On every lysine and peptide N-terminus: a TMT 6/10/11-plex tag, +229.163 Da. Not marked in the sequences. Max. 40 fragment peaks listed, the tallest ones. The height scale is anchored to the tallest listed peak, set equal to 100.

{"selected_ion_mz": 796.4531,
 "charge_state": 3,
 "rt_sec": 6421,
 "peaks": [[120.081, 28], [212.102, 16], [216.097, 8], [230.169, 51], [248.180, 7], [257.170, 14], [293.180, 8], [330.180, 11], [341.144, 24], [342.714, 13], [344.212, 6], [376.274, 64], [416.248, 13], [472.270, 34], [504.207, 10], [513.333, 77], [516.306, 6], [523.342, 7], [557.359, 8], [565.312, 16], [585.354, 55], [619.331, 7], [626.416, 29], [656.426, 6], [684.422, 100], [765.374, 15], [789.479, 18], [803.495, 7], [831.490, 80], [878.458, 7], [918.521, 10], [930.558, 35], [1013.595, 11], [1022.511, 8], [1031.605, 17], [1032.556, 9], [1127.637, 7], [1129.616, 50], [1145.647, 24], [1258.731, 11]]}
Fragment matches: y1+ +K at 376.274 | y2+ +H at 513.333 | y2++ at 257.170 | y3+ +L at 626.416 | y4+ +Y at 789.479 | y5+ +E at 918.521 | y6+ +N at 1032.556 | y7+ +P at 1129.616 | y7++ at 565.312 | b1+ +N at 344.212 | b2+ +Q at 472.270 | b3+ +I at 585.354 | b4+ +V at 684.422 | b5+ +F at 831.490 | b6+ +V at 930.558 | b7+ +T at 1031.605 | b8+ +N at 1145.647 | b9+ +L at 1258.731 | b7-H2O+ at 1013.595 | b8-H2O+ at 1127.637 | a3+ at 557.359 | a4+ at 656.426 | a5+ at 803.495 | internal PN at 212.102 | internal TN at 216.097 | internal PNE at 341.144 | internal PNEY at 504.207 | imm. F at 120.081 | cleaved tag at 230.169
Interpretation: NQIVFVTNLPNEYLHK
P(correct): 0.99
Modifications: only the fixed ones
Theoretical neutral mass: 2386.3415 Da
Precursor error: -1.7 ppm
Explained intensity: 89%
Backbone bonds with an ion: 15 of 15
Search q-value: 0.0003
Protein match: DNA-binding protein modulo (mod, P13469)

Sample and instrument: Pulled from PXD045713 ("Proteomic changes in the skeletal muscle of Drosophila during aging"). organism=Drosophila melanogaster. Proteins were subjected to digestion with trypsin. Fragment spectra were generated by HCD and measured on Orbitrap Fusion.